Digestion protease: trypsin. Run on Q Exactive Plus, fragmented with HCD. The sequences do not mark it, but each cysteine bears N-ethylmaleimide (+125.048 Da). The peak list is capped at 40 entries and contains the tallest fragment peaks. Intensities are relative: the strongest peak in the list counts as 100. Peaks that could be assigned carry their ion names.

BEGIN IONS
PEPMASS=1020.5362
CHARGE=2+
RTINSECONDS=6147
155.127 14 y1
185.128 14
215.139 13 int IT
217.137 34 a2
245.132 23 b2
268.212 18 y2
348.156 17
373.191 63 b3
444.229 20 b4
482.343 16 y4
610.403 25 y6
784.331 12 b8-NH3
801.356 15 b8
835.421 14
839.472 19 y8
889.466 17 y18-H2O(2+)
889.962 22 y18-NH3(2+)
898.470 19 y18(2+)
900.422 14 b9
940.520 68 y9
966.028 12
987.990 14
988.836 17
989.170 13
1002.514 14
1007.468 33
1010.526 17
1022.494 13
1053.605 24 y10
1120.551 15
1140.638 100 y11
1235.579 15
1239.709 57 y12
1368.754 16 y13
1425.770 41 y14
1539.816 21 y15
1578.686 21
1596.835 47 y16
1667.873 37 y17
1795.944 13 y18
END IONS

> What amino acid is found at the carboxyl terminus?
The residue is lysine (K).

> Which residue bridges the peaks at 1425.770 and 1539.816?
Gap of 114.046 observed, consistent with residue mass 114.043 for asparagine (N).

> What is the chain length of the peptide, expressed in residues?
20 residues.

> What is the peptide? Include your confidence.
  MIQAGNGEVSITNDGATILK(+8.01) | very strong

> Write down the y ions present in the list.
y1, y2, y4, y6, y8, y9, y10, y11, y12, y13, y14, y15, y16, y17 and y18.

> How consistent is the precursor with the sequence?
Since the calculated m/z is 1020.5297, the error works out to +6.4 ppm.

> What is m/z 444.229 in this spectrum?
The peak at m/z 444.229 is the ion b4, which here means the first 4 residues (MIQA), charge 1+.